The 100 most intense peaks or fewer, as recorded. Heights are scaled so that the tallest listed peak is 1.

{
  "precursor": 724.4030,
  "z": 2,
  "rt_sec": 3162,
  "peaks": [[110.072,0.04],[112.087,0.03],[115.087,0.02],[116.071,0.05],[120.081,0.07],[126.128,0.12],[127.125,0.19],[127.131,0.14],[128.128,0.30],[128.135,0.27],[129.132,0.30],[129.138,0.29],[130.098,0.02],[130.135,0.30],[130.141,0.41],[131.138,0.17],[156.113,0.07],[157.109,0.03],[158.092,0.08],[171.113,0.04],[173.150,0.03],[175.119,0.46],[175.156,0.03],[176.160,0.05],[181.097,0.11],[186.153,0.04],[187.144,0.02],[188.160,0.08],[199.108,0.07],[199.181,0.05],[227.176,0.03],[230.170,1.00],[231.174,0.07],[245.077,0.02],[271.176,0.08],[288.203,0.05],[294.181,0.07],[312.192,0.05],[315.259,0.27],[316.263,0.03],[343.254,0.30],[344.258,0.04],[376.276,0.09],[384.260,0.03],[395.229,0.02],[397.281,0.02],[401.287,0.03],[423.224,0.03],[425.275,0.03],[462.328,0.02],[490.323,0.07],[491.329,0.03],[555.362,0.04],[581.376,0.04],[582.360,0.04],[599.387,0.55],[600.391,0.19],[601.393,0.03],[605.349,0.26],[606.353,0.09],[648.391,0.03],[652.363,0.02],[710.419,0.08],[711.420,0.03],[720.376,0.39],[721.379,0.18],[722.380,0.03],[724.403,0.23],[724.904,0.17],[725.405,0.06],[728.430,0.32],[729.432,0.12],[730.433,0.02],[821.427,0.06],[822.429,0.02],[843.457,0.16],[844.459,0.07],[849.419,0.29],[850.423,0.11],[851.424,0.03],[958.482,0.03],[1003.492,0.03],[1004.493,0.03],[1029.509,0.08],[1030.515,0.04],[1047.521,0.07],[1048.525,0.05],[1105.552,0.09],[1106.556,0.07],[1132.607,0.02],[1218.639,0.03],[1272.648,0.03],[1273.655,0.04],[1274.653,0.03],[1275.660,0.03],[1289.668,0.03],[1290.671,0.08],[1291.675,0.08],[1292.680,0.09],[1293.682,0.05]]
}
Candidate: [TMT6plex]-IFDDEPTIIR 99%
PTMs: a TMT 6/10/11-plex tag on the N-terminus | Formula: C63[13C]4H107N14[15N]O20 | Theoretical neutral mass: 1446.7921 Da | Protein match: UMP-CMP kinase 2, mitochondrial (Cmpk2, Q3U5Q7) | Position in protein: 294-303 | Species: Mus musculus | Observed mass: 1446.791 Da | Order not shown by the fragments: P6-T7
Assigned peaks:
175.119	y1
288.203	y2
401.287	y3
599.387	y5
728.430	y6
843.457	y7
958.482	y8
1105.552	y9
343.254	b1
490.323	b2
605.349	b3
720.376	b4
849.419	b5
1047.521	b7
157.109	y1-H2O
158.092	y1-NH3
271.176	y2-NH3
384.260	y3-NH3
581.376	y5-H2O
582.360	y5-NH3
710.419	y6-H2O
1029.509	b7-H2O
315.259	a1
462.328	a2
821.427	a5
724.403	precursor++
171.113	internal PT-CO
181.097	internal PT-H2O
199.108	internal PT
199.181	internal II-CO
227.176	internal II
245.077	internal DE
294.181	internal PTI-H2O
312.192	internal PTI
425.275	internal PTII
112.087	immonium R-NH3
120.081	immonium F
230.170	cleaved tag
126.128	reporter ion
127.125	reporter ion
127.131	reporter ion
128.128	reporter ion
128.135	reporter ion
129.132	reporter ion
129.138	reporter ion
130.135	reporter ion
130.141	reporter ion
131.138	reporter ion
231.174	cleaved tag isotope
316.263	a1 isotope
344.258	b1 isotope
491.329	b2 isotope
600.391	y5 isotope
601.393	y5 2nd isotope
606.353	b3 isotope
711.420	y6-H2O isotope
721.379	b4 isotope
722.380	b4 2nd isotope
724.904	precursor++ isotope
725.405	precursor++ 2nd isotope
729.432	y6 isotope
730.433	y6 2nd isotope
822.429	a5 isotope
844.459	y7 isotope
850.423	b5 isotope
851.424	b5 2nd isotope
1030.515	b7-H2O isotope
1048.525	b7 isotope
1106.556	y9 isotope

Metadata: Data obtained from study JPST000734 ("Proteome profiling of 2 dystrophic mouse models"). This sample is of Mus musculus origin. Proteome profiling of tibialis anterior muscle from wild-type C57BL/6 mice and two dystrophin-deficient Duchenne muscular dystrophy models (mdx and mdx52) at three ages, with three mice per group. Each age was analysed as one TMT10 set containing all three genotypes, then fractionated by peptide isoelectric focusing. Digestion protease: trypsin. The spectra come from Q Exactive, and fragmentation was by HCD.